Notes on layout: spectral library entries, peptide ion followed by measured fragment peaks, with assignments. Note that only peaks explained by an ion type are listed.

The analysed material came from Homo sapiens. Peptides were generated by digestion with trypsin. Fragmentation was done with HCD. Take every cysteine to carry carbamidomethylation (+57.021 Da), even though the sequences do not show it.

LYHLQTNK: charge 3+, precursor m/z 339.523
• 110.072(89%) (imm(H))
• 129.102(87%) (y1-H2O+)
• 130.086(25%) (y1-NH3+)
• 136.075(42%) (imm(Y))
• 147.113(25%) (y1+)
• 261.156(18%) (y2+)
• 362.200(49%) (y3+)
• 370.705(91%) (y6++)
• 414.213(70%) (b3+)
• 443.728(21%) (y7-NH3++)
• 452.239(85%) (y7++)
• 603.348(100%) (y5+)
P(correct): 0.99

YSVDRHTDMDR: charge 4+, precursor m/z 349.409
• 110.072(8%) (imm(H))
• 136.076(100%) (imm(Y))
• 159.114(57%) (internal SV-CO)
• 175.120(48%) (y1+)
• 187.108(5%) (internal SV)
• 223.108(3%) (a2+)
• 272.137(8%) (y2-H2O+)
• 290.147(9%) (y2+)
• 371.206(3%) (internal VDR)
• 378.658(4%) (y6-H2O++)
• 411.186(3%) (y10+++)
• 421.188(42%) (y3+)
• 458.237(4%) (internal SVDR)
• 465.715(10%) (y7++)
• 514.223(16%) (y8-H2O++)
• 523.230(23%) (y8++)
• 536.215(20%) (y4+)
• 637.266(13%) (y5+)
• 756.311(5%) (y6-H2O+)
• 774.327(4%) (y6+)
P(correct): 0.99

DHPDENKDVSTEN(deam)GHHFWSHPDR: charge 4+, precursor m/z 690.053
• 110.072(9%) (imm(H))
• 175.120(8%) (y1+)
• 225.101(17%) (a2+)
• 253.095(100%) (b2+)
• 387.204(17%) (y3+)
• 541.254(25%) (y8++)
• 611.291(7%) (y5+)
• 638.298(26%) (y10++)
• 685.544(7%) (p-H2O++++)
• 685.800(21%) (p-NH3++++)
• 686.056(16%) (p-NH3++++ isotope)
• 797.377(17%) (y6+)
• 835.707(88%) (y21+++)
• 854.370(31%) (y14++)
• 903.907(16%) (y15++)
• 944.445(15%) (y7+)
• 961.427(19%) (y16++)
• 1081.517(7%) (y8+)
P(correct): 0.99

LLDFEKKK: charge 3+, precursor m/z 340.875
• 120.082(48%) (imm(F))
• 129.103(100%) (y1-H2O+)
• 130.087(22%) (y1-NH3+)
• 147.113(21%) (y1+)
• 199.182(33%) (a2+)
• 201.125(23%) (internal LD-CO)
• 229.119(25%) (internal LD)
• 235.109(54%) (internal DF-CO)
• 257.198(36%) (y2-H2O+)
• 263.104(19%) (internal DF)
• 275.209(23%) (y2+)
• 277.120(11%) (internal FE)
• 331.206(17%) (y5-H2O++)
• 385.294(13%) (y3-H2O+)
• 386.241(7%) (internal EKK)
• 388.721(16%) (y6-H2O++)
• 389.216(9%) (y6-NH3++)
• 397.725(24%) (y6++)
• 403.308(14%) (y3+)
• 445.261(10%) (y7-H2O++)
• 454.267(19%) (y7++)
• 514.337(15%) (y4-H2O+)
• 532.349(26%) (y4+)
• 533.313(12%) (internal FEKK)
• 661.404(8%) (y5-H2O+)
• 679.418(41%) (y5+)
• 776.432(5%) (y6-H2O+)
• 794.446(29%) (y6+)
P(correct): 0.99